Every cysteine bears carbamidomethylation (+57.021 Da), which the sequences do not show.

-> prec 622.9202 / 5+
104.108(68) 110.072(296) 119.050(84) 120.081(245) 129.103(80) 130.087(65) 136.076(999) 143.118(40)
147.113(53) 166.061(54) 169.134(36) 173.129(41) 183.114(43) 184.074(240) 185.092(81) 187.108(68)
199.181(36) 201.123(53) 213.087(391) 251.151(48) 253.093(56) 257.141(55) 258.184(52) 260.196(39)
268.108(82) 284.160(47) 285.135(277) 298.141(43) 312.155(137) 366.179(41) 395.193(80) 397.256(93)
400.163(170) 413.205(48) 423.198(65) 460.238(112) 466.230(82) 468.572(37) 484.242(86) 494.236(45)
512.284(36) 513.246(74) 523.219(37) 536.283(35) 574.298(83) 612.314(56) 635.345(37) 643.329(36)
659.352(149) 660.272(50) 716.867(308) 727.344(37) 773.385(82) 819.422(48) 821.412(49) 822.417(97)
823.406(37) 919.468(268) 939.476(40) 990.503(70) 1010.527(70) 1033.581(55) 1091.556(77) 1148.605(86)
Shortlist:
#1 FHDLVDLVAHVADLYPDVTAPYFDHLK 99%
Mods: none
Elemental formula: C147H212N34O41
Intensity explained: 75%
Backbone bonds with an ion: 17 of 26
Species: Neurospora crassa
Precursor neutral mass: 3109.565 Da
Order not fixed by the main ion series: F1-H2, L7-A9, V11-D13, L14-V18
Explained peaks:
110.072  imm(H)
120.081  imm(F)
129.103  y_1-18
130.087  y_1-17
136.076  imm(Y)
147.113  y_1
173.129  int(VT-28)
183.114  int(VT-18)
185.092  int(PD-28)
201.123  int(VT)
213.087  int(PD)
251.151  int(HL)
253.093  int(HD)
257.141  a_2
260.196  y_2
285.135  b_2
312.155  int(PDV)
366.179  int(HDL)
397.256  y_3
400.163  b_3
413.205  int(PDVT)
423.198  int(HVAD)
460.238  y_7^2+
484.242  int(PDVTA)
512.284  y_4
513.246  b_4
523.219  int(PYFD)
574.298  b_10^2+
612.314  b_5
659.352  y_5
716.867  b_13^2+
727.344  b_6
822.417  y_6
919.468  y_7
990.503  y_8
1010.527  b_9
1091.556  y_9

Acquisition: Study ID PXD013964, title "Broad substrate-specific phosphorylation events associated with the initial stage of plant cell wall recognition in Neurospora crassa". The sample was taken from Neurospora crassa. Experimental condition: strain: FGSC 2489; genotype: wild type; medium: Vogel's salts, pre-grown on 2% sucrose; treatment: cellobiose; dose: 0.5%; time: 2 minute. Proteins were subjected to digestion with trypsin. Note that the instrument was Q Exactive.